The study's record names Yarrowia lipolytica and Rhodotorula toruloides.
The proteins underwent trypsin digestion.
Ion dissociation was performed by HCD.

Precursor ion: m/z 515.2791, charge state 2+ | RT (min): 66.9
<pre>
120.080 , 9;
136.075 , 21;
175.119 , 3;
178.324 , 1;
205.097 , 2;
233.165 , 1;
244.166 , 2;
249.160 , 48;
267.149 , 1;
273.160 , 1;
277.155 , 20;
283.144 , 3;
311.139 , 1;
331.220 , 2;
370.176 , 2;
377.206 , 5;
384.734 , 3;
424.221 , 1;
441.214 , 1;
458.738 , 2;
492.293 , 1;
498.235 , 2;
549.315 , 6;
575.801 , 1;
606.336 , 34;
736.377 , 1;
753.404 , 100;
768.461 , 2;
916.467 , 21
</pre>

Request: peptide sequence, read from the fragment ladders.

With m/z 515.2791 and charge 2+, the precursor has a neutral mass of 1028.544 Da.

The y series is read from the C-terminus and starts from water plus a proton (19.018):
y1 175.119: +156.101 = R
y(n) 492.293: +317.174 = a gap, not read here
y(n) 549.315: +57.022 = G
y(n) 606.336: +57.021 = G
y(n) 753.404: +147.068 = F
y(n) 916.467: +163.063 = Y
MH+ minus the last y ion: 113.08 = L/I

b series from the N-terminal end, starting value H+ (1.007):
b2 277.155: +276.148 = a gap that fits L/I + Y (order open)
b3 424.221: +147.066 = F

Combined: LYFGG[317.174 Da]R. These steps give only the mass of each gap. Any L could be I.

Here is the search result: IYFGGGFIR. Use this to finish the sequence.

317.174: GFI, 317.174 by calculation
Whole peptide: calculated 1028.544 Da, measured 1028.544.

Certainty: secure, 99%
Fragment matches:
- 753.404: y7
- 249.160: a2
- 606.336: y6
- 916.467: y8
- 136.075: Imm-Y
- 277.155: b2
- 120.080: Imm-F
- 549.315: y5
- 377.206: y7++
- 175.119: y1
- 283.144: int YF-CO
- 458.738: y8++
- 205.097: int FG
- 492.293: y4
- 736.377: y7-NH3
- 424.221: b3
- 311.139: int YF